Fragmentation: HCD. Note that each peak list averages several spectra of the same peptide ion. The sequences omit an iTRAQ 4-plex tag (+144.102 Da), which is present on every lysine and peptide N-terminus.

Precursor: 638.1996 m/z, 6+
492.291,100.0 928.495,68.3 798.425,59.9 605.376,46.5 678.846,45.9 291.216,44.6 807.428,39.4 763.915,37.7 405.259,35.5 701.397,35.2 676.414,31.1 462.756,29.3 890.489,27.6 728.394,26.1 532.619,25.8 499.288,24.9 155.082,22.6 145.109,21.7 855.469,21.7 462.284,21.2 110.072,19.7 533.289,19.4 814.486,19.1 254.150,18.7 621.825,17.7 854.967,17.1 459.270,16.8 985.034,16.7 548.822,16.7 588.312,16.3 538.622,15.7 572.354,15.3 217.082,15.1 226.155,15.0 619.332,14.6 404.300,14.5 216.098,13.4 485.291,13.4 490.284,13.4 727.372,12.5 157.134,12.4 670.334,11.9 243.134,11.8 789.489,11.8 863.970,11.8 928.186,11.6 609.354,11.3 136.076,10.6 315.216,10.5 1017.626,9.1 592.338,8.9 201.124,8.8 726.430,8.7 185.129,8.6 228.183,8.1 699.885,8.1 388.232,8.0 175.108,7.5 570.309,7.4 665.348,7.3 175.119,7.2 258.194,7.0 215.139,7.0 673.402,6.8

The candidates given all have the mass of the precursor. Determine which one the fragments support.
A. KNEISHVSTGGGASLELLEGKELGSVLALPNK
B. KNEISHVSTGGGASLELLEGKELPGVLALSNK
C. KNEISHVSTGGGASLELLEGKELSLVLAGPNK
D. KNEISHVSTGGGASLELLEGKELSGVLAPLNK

The answer is KNEISHVSTGGGASLELLEGKELPGVLALSNK, option B. Matched b and y ions per candidate: 16 for A, 20 for B, 16 for C and 16 for D.

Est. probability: 99%
Annotation: 110.072 = imm H, 145.109 = intact tag, 155.082 = int. PG, 157.134 = int. LA-CO, 185.129 = int. LA, 201.124 = int. IS, 215.139 = int. EI-CO, 216.098 = int. TGG, 243.134 = int. EI, 254.150 = int. PGV, 291.216 = y1, 388.232 = y2-NH3, 405.259 = y2, 459.270 = int. EGK, 490.284 = b6-H2O++, 492.291 = y3, 499.288 = b6++, 538.622 = b14+++, 548.822 = b7++, 572.354 = int. LEGK, 588.312 = int. EGKE, 592.338 = b8++, 605.376 = y4, 619.332 = b16+++, 676.414 = y5, 699.885 = b11++, 728.394 = b12++, 763.915 = b13++, 789.489 = y6, 798.425 = b14-H2O++, 807.428 = b14++, 854.967 = b15-H2O++, 855.469 = b15-H2O++ isotope, 863.970 = b15++, 890.489 = b22+++, 928.186 = b23+++, 928.495 = b16++, 985.034 = b17++